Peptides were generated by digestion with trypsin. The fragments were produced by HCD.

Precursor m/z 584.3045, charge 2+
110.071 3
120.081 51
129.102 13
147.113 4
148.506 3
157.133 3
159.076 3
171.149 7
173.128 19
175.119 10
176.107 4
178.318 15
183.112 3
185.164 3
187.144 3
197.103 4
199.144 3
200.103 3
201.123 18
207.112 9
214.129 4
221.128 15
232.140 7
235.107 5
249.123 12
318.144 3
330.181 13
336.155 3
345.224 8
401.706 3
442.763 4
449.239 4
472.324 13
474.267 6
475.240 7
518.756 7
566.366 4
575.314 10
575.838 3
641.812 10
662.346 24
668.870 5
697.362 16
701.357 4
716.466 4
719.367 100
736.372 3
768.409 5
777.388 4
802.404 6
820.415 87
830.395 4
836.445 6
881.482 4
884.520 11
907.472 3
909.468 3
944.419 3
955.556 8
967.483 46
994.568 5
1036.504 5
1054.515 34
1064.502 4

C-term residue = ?
R, that is, arginine.

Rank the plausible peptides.
LSFTGSTEIGR, fairly confident

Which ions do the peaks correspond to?
- 719.367: y7
- 820.415: y8
- 120.081: imm(F)
- 967.483: y9
- 1054.515: y10
- 662.346: y6
- 173.128: a2
- 201.123: b2
- 221.128: int FT-CO
- 330.181: b3-H2O
- 249.123: int FT
- 575.314: y5
- 175.119: y1
- 207.112: int SF-CO
- 345.224: y3
- 232.140: y2
- 518.756: y10-H2O^2
- 475.240: y9-H2O^2
- 474.267: y4
- 802.404: y8-H2O
- 1036.504: y10-H2O
- 235.107: int SF
- 701.357: y7-H2O
- 449.239: b4
- 159.076: int TG
- 318.144: int SFT-H2O
- 336.155: int SFT
- 401.706: y8-H2O^2
- 183.112: b2-H2O
Likely co-fragmented peptide: GRAPSIDALLR/2 at m/z 584.84, with b2 214.129, y4 472.324, b7 697.362, b9 881.482, y8 884.520, y9 955.556, b10 994.568